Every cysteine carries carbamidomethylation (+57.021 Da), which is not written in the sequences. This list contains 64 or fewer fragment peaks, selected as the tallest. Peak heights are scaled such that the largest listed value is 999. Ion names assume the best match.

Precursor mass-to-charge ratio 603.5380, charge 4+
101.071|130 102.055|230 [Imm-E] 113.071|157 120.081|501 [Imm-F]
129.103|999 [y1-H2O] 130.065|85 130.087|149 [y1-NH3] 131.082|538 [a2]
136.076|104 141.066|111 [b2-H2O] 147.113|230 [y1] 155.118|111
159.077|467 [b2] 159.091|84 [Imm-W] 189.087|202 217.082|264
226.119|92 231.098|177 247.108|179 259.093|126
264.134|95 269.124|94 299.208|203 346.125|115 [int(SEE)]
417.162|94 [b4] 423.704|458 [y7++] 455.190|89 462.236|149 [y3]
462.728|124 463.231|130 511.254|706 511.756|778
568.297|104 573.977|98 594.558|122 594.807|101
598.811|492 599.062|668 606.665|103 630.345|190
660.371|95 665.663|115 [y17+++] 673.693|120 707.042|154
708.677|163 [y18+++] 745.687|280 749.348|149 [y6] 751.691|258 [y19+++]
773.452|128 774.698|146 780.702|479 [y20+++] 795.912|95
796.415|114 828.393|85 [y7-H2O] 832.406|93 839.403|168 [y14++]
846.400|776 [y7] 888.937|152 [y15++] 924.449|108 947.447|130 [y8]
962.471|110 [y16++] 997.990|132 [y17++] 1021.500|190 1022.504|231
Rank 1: ASEEAFVKESKEETPGTEWEK
Conf.: very high, 99%
Not ruled out: none
Calculated monoisotopic mass: 2410.1176 Da | Mass error: +2.2 ppm | Cleavages seen: 12 of 20 | Stretches of unproven order: K8-E13, G16-E18, W19-E20

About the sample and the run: Sampled organism(s): Homo sapiens. Sample conditions: strain: K562; material: cytoplasmic fraction; extract: total protein; method: nanoLC-MS/MS Q Exactive Plus, data-dependent. Dissociation method: HCD.